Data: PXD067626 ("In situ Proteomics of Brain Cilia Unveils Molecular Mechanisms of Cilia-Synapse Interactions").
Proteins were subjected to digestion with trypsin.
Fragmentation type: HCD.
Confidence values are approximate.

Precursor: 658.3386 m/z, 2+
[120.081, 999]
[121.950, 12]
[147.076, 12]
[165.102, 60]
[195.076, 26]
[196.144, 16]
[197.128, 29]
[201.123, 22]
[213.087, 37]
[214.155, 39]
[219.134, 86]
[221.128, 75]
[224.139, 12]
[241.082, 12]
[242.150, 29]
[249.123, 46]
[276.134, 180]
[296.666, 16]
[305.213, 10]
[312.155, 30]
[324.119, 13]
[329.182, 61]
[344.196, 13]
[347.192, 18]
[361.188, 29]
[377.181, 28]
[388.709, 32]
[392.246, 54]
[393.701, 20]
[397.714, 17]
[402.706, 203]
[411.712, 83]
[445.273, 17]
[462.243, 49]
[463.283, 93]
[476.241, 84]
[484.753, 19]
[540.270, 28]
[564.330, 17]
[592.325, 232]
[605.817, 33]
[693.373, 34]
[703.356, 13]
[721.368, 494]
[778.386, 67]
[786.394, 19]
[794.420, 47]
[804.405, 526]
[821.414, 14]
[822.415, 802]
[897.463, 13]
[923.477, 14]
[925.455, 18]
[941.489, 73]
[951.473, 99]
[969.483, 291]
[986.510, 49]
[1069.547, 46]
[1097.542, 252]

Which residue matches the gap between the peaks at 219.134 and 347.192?
The gap is 128.058, which matches glutamine (Q), residue mass 128.059.

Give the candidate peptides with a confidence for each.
{"[TMTpro]-SAEETFQLS": 0.99}

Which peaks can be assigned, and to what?
120.081 immonium F | 201.123 y2-H2O | 214.155 internal QL-CO | 219.134 y2 | 221.128 internal TF-CO | 242.150 internal QL | 249.123 internal TF | 276.134 internal FQ | 305.213 whole tag | 329.182 y3-H2O | 347.192 y3 | 377.181 internal TFQ | 392.246 b1 | 445.273 b2-H2O | 463.283 b2 | 564.330 a3 | 592.325 b3 | 693.373 a4 | 703.356 b4-H2O | 721.368 b4 | 794.420 a5 | 804.405 b5-H2O | 822.415 b5 | 941.489 a6 | 951.473 b6-H2O | 969.483 b6 | 1069.547 a7 | 1097.542 b7

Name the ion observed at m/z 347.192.
m/z 347.192 = y3; the last 3 residues (QLS), charge 1+.

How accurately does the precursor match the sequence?
The m/z should be 658.3387 in theory, so the error is -0.1 ppm.